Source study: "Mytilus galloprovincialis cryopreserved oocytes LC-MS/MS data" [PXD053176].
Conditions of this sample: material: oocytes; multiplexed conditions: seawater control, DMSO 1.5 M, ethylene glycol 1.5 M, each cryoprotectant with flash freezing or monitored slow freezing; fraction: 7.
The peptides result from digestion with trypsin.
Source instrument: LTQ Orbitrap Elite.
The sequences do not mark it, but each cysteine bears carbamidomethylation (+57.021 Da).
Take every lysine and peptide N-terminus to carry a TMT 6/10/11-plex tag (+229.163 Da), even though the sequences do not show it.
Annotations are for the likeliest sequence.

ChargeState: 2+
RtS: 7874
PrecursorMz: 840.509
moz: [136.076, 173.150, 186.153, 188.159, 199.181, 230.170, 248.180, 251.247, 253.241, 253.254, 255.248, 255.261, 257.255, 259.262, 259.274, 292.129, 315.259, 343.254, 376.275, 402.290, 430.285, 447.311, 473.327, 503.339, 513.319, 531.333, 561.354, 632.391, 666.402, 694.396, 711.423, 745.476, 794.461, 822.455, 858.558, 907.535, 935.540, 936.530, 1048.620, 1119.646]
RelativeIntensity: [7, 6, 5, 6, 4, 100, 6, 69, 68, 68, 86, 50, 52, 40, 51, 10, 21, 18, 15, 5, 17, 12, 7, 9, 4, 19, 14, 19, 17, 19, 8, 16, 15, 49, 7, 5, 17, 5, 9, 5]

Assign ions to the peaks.
y1 376.275, y2 447.311, y3 561.354, y4 632.391, y5 745.476, y6 858.558, b1 343.254, b2 430.285, b3 531.333, b4 694.396, b5 822.455, b6 935.540, b7 1048.620, b3-H2O 513.319, a1 315.259, a2 402.290, a3 503.339, a4 666.402, a5 794.461, immonium Y 136.076, tag ion 230.170

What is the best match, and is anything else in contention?
LSTYQILANAK
Certainty: 0.99

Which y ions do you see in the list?
y1, y2, y3, y4, y5 and y6.

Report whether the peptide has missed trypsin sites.
No site was missed.